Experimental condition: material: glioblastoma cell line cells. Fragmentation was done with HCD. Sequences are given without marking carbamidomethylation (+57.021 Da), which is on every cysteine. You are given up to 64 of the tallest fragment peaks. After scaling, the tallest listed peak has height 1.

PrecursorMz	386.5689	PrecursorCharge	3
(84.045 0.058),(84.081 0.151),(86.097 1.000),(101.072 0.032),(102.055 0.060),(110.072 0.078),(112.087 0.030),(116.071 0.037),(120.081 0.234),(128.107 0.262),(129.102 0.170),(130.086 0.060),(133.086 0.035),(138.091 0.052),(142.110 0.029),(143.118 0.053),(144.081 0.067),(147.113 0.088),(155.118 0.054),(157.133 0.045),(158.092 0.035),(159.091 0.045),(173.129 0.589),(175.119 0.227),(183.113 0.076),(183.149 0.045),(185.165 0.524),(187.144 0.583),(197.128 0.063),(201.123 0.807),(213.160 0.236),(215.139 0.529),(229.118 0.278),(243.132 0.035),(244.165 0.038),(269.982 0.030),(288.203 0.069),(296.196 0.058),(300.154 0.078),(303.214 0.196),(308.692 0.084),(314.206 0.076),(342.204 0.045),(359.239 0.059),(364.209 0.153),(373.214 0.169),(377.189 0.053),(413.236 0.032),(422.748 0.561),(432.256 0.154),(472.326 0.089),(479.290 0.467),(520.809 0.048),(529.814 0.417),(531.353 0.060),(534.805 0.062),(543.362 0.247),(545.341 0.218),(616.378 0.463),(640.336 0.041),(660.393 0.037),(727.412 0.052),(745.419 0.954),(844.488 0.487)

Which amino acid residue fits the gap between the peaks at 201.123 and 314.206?
The gap comes to 113.083. The residue that fits is leucine or isoleucine (L/I), residue mass 113.084.

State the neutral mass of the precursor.
That works out to 1156.685 Da: (m/z − 1.00728) × 3.

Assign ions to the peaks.
m/z 175.119: y1
m/z 303.214: y2
m/z 432.256: y3
m/z 545.341: y4
m/z 616.378: y5
m/z 308.692: y5^2+
m/z 745.419: y6
m/z 373.214: y6^2+
m/z 844.488: y7
m/z 422.748: y7^2+
m/z 479.290: y8^2+
m/z 529.814: y9^2+
m/z 201.123: b2
m/z 314.206: b3
m/z 158.092: y1-17
m/z 727.412: y6-18
m/z 364.209: y6-18^2+
m/z 520.809: y9-18^2+
m/z 183.113: b2-18
m/z 296.196: b3-18
m/z 173.129: a2
m/z 185.165: LV-28 internal
m/z 187.144: TL-28 internal
m/z 197.128: TL-18 internal
m/z 213.160: LV internal
m/z 215.139: TL internal
m/z 229.118: VE internal
m/z 243.132: IE internal
m/z 300.154: VEA internal
m/z 342.204: LVE internal
m/z 84.045: Imm-E-18
m/z 84.081: Imm-K-17
m/z 86.097: Imm-L/I
m/z 102.055: Imm-E
m/z 112.087: Imm-R-17

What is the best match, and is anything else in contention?
VTLVEAIEKR
Posterior probability: 0.99

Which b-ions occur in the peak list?
b2 and b3.

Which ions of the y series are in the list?
y1, y2, y3, y4, y5, y6, y7, y8 and y9.

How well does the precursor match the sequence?
The theoretical m/z is 386.5678, which gives an error of +2.8 ppm.

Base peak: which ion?
The peak at m/z 86.097 comes from Imm-L/I, that is, the immonium ion of leucine or isoleucine.